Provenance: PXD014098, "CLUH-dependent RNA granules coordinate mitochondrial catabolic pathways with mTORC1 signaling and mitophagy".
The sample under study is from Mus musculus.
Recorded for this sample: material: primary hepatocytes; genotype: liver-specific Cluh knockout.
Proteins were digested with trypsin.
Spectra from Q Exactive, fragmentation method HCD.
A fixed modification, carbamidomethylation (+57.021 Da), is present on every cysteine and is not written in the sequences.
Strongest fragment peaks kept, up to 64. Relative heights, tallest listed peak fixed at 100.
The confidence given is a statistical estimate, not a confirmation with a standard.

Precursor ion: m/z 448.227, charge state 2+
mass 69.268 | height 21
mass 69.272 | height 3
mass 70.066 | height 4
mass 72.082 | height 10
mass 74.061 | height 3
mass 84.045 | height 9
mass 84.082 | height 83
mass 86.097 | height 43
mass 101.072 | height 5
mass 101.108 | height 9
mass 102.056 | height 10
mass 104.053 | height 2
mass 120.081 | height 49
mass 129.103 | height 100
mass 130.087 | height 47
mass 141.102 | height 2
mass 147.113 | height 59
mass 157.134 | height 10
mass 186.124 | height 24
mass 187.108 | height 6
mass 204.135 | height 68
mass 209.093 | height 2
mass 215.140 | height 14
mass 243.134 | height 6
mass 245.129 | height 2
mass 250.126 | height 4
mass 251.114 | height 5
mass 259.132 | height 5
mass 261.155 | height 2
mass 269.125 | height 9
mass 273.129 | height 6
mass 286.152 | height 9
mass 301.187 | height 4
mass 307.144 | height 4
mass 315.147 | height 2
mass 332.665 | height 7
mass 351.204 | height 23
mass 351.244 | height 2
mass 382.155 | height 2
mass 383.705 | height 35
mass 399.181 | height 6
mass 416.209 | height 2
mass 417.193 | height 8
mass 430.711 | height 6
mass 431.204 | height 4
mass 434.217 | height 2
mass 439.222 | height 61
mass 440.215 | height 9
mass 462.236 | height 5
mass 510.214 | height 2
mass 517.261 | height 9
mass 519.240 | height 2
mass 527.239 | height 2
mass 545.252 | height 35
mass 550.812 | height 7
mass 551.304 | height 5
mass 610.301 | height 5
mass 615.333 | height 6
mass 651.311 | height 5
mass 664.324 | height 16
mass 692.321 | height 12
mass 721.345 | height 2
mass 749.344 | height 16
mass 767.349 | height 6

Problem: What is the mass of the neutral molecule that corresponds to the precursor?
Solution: That works out to 894.439 Da: (m/z − 1.00728) × 2.

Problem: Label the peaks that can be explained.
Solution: y(1) +K (147.113), y(2) +G (204.135), y(3) +F (351.204), y(5) +MQ (610.301), y(6)++ +R (383.705), b(2) +ER (286.152), b(3) +M (417.193), b(4) +Q (545.252), b(4)++ (273.129), b(5) +F (692.321), b(6) +G (749.344), y(1)-H2O (129.103), y(1)-NH3 (130.087), y(2)-H2O (186.124), y(2)-NH3 (187.108), y(4)-NH3 (462.236), b(2)-NH3 (269.125), b(3)-H2O (399.181), b(4)-H2O (527.239), a(1) (102.056), a(5) (664.324), a(6) (721.345), p-H2O++ (439.222), internal RMQ (416.209), imm. E-H2O (84.045), imm. K-NH3 (84.082), imm. Q (101.072), imm. K (101.108), imm. M (104.053), imm. F (120.081)

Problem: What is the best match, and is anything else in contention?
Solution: ERMQFGK 0.99

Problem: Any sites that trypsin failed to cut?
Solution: 1 skipped, after R2.

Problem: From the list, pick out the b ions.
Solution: b2, b3, b4, b5 and b6.